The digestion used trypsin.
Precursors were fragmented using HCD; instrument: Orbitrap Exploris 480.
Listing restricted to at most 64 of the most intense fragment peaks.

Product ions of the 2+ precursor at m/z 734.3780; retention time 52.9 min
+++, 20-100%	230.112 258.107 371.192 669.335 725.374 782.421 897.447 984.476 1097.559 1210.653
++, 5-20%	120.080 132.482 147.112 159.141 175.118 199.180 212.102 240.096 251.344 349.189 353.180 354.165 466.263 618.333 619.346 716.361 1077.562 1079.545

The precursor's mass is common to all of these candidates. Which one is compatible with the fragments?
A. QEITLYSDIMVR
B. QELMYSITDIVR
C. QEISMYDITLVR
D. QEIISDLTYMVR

The peptide is QEIISDLTYMVR (D).

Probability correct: 0.99
Peak identities: y1+ = 175.118; y5+ = 669.335; y6+ = 782.421; y7+ = 897.447; y8+ = 984.476; y9+ = 1097.559; y10+ = 1210.653; b2+ = 258.107; b3+ = 371.192; y9-H2O+ = 1079.545; b2-H2O+ = 240.096; b3-H2O+ = 353.180; b3-NH3+ = 354.165; b4-H2O+ = 466.263; a2+ = 230.112; precursor-H2O++ = 725.374